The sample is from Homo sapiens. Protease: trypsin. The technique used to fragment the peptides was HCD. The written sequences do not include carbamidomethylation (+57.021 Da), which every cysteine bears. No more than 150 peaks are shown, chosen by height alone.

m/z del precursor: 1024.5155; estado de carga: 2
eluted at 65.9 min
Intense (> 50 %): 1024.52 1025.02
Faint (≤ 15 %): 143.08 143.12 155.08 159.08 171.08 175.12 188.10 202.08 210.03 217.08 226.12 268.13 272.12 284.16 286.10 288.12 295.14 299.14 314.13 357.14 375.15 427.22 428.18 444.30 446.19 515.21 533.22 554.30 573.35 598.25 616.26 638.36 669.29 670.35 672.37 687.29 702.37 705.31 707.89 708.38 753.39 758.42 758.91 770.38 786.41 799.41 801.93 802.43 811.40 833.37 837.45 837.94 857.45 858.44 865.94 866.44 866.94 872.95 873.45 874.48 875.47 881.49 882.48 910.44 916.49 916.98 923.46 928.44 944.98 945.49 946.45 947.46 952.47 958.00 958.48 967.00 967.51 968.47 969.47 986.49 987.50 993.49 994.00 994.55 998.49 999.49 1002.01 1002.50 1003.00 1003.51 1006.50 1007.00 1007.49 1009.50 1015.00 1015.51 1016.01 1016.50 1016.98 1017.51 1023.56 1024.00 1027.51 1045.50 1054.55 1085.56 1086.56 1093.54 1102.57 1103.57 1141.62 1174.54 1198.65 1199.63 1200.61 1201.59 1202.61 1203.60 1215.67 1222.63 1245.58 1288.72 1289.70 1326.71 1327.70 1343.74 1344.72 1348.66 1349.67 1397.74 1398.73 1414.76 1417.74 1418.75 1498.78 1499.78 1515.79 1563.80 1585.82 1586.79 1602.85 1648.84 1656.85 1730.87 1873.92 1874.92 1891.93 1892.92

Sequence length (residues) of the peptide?
Residues: 19.

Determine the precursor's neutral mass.
M = (m/z − 1.00728) × 2 = 2047.016 Da.

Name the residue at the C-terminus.
That is arginine (R).

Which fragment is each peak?
143.08 (internal AA), 159.08 (internal SA), 175.12 (y(1)), 217.08 (b(2)), 286.10 (b(3)-H2O), 357.14 (b(4)-H2O), 375.15 (b(4)), 428.18 (b(5)-H2O), 444.30 (y(3)), 446.19 (b(5)), 515.21 (b(6)-H2O), 533.22 (b(6)), 573.35 (y(4)), 616.26 (b(7)-H2O), 672.37 (y(11)^2+), 687.29 (b(8)-H2O), 705.31 (b(8)), 707.89 (y(12)^2+), 758.42 (y(13)^2+), 786.41 (y(6)-NH3), 801.93 (y(14)^2+), 802.43 (y(14)^2+ 13C), 833.37 (b(9)), 837.45 (y(15)^2+), 857.45 (y(7)-NH3), 872.95 (y(16)^2+), 873.45 (y(16)^2+ 13C), 874.48 (y(7)), 916.49 (y(17)^2+), 928.44 (b(10)-H2O), 946.45 (b(10)), 947.46 (b(10) 13C), 958.00 (y(18)-H2O^2+), 958.48 (y(18)-NH3^2+), 967.00 (y(18)^2+), 967.51 (y(18)^2+ 13C), 986.49 (y(8)-NH3), 987.50 (y(8)-NH3 13C), 1015.51 (prec-H2O^2+), 1016.01 (prec-NH3^2+), 1024.52 (prec^2+), 1025.02 (prec^2+ 13C), 1027.51 (b(11)-H2O), 1045.50 (b(11)), 1085.56 (y(9)-NH3), 1086.56 (y(9)-NH3 13C), 1102.57 (y(9)), 1103.57 (y(9) 13C), 1174.54 (b(12)), 1198.65 (y(10)-NH3), 1215.67 (y(10)), 1245.58 (b(13)), 1326.71 (y(11)-NH3), 1343.74 (y(11)), 1397.74 (y(12)-NH3), 1414.76 (y(12)), 1498.78 (y(13)-NH3), 1499.78 (y(13)-NH3 13C), 1515.79 (y(13)), 1585.82 (y(14)-NH3), 1602.85 (y(14)), 1656.85 (y(15)-NH3), 1873.92 (b(18)), 1874.92 (b(18) 13C)

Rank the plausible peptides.
N(deam)TSAASTAQLVEATEELRR
Confidence: near certain, 99%